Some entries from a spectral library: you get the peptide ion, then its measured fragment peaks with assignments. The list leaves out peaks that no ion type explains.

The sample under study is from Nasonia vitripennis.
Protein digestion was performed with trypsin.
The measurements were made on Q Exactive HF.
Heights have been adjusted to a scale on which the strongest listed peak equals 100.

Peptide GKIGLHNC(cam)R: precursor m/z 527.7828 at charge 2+
84.081 <68> "Imm-K-NH3"
86.097 <18> "Imm-L/I"
110.072 <14> "Imm-H"
175.118 <10> "y(1)"
186.123 <80> "b(2)"
281.198 <26> "b(3)-H2O"
299.208 <18> "b(3)"
378.683 <17> "y(6)^2"
435.223 <30> "y(7)^2"
449.191 <16> "y(3)"
519.266 <12> "p-NH3^2"
586.248 <58> "y(4)"
699.336 <14> "y(5)"
756.356 <100> "y(6)"
869.437 <49> "y(7)"
Assignment confidence: firm

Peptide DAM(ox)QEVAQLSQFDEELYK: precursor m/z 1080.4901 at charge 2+
258.109 <18> "int QE"
276.101 <26> "int M(ox)Q"
276.133 <16> "int QF"
310.176 <26> "y(2)"
334.106 <29> "b(3)"
357.176 <19> "int QEV"
387.132 <52> "int M(ox)QE-H2O"
405.143 <17> "int M(ox)QE"
423.260 <15> "y(3)"
462.165 <26> "b(4)"
552.302 <19> "y(4)"
571.253 <29> "y(9)-NH3^2"
591.205 <77> "b(5)"
681.343 <27> "y(5)"
690.279 <36> "b(6)"
761.312 <23> "b(7)"
796.368 <23> "y(6)"
943.435 <34> "y(7)"
1002.452 <21> "b(9)"
1071.504 <30> "y(8)"
1158.531 <93> "y(9)"
1271.616 <58> "y(10)"
1382.649 <28> "y(11)-NH3"
1399.683 <37> "y(11)"
1470.708 <100> "y(12)"
1569.768 <46> "y(13)"
1698.824 <18> "y(14)"
Assignment confidence: firm

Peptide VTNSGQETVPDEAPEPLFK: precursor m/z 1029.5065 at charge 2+
147.112 <2> "y(1)"
201.124 <2> "b(2)"
202.082 <2> "int NS"
216.098 <2> "int TN"
258.108 <1> "int QE"
294.180 <2> "y(2)"
402.199 <2> "b(4)"
459.223 <2> "b(5)"
504.318 <20> "y(4)"
569.260 <1> "b(6)-H2O"
570.249 <1> "b(6)-NH3"
587.272 <3> "b(6)"
698.310 <4> "b(7)-H2O"
699.295 <6> "b(7)-NH3"
716.321 <5> "b(7)"
730.413 <18> "y(6)"
799.356 <7> "b(8)-H2O"
800.347 <5> "b(8)-NH3"
801.457 <8> "y(7)"
817.366 <2> "b(8)"
898.418 <9> "b(9)-H2O"
912.477 <2> "y(8)-H2O"
916.432 <4> "b(9)"
930.485 <6> "y(8)"
996.470 <5> "b(10)-NH3"
1020.501 <3> "p-H2O^2"
1125.536 <2> "y(10)-NH3"
1142.572 <100> "y(10)"
1241.638 <10> "y(11)"
1342.695 <15> "y(12)"
1471.706 <8> "y(13)"
1656.808 <3> "y(15)"
Assignment confidence: firm

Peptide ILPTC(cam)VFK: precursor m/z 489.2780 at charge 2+
70.066 <32> "Imm-P"
72.081 <12> "Imm-V"
84.081 <8> "Imm-K-NH3"
86.097 <100> "Imm-L/I"
120.081 <18> "Imm-F"
129.102 <13> "y(1)-H2O"
130.086 <5> "y(1)-NH3"
147.112 <8> "y(1)"
171.112 <4> "int PT-CO"
183.149 <11> "int LP-CO"
199.108 <4> "int PT"
199.180 <58> "a(2)"
211.143 <5> "int LP"
227.175 <14> "b(2)"
294.180 <4> "y(2)"
341.128 <3> "int PTC(cam)-H2O"
359.137 <7> "int PTC(cam)"
376.193 <34> "y(6)^2"
393.247 <2> "y(3)"
458.203 <9> "int PTC(cam)V"
553.276 <7> "y(4)"
605.277 <3> "int PTC(cam)VF"
654.328 <9> "y(5)"
733.368 <2> "y(6)-H2O"
751.378 <41> "y(6)"
Assignment confidence: firm

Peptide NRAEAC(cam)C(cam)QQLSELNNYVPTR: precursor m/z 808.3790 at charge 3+
175.119 <13> "y(1)"
242.149 <4> "int QL"
257.124 <4> "int QQ"
271.150 <6> "b(2)"
289.095 <7> "int C(cam)Q"
342.183 <4> "b(3)"
351.653 <4> "b(6)^2"
356.192 <5> "y(3)-NH3"
373.218 <100> "y(3)"
417.155 <5> "int C(cam)QQ"
471.230 <13> "b(4)"
472.289 <23> "y(4)"
495.699 <7> "b(8)^2"
542.270 <17> "b(5)"
551.213 <6> "b(9)-NH3^2"
559.725 <20> "b(9)^2"
616.270 <12> "b(10)^2"
635.351 <15> "y(5)"
650.774 <4> "b(11)-H2O^2"
651.279 <5> "b(11)-NH3^2"
659.784 <4> "b(11)^2"
702.294 <26> "b(6)"
715.302 <4> "b(12)-H2O^2"
749.391 <18> "y(6)"
846.404 <5> "y(7)-NH3"
862.324 <13> "b(7)"
863.440 <38> "y(7)"
976.531 <23> "y(8)"
990.385 <17> "b(8)"
1088.531 <4> "y(9)-NH3"
1105.562 <16> "y(9)"
1118.442 <20> "b(9)"
1174.583 <4> "y(10)-H2O"
1175.576 <11> "y(10)-NH3"
1192.595 <48> "y(10)"
1203.529 <6> "a(10)"
1231.531 <15> "b(10)"
1305.685 <19> "y(11)"
1318.579 <8> "b(11)"
1433.727 <5> "y(12)"
1447.613 <7> "b(12)"
Assignment confidence: firm

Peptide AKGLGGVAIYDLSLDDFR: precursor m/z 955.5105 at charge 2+
136.076 <13> "Imm-Y"
175.119 <20> "y(1)"
200.139 <22> "b(2)"
201.123 <10> "int LS"
214.118 <11> "int GGV"
257.161 <10> "b(3)"
285.155 <9> "int GLGG"
322.187 <100> "y(2)"
327.202 <26> "int LGGV"
342.250 <16> "a(4)"
356.230 <17> "int KGLG"
370.246 <12> "b(4)"
427.268 <14> "b(5)"
437.213 <23> "y(3)"
555.362 <16> "a(7)"
583.357 <31> "b(7)"
654.393 <19> "b(8)"
752.353 <17> "y(6)"
767.478 <19> "b(9)"
865.442 <43> "y(7)"
919.985 <10> "y(17)^2"
980.469 <27> "y(8)"
1045.569 <10> "b(11)"
1143.531 <64> "y(9)"
1256.615 <40> "y(10)"
1327.649 <92> "y(11)"
1426.716 <12> "y(12)"
1483.742 <21> "y(13)"
1540.763 <49> "y(14)"
1588.818 <10> "b(16)"
1710.870 <24> "y(16)"
Assignment confidence: good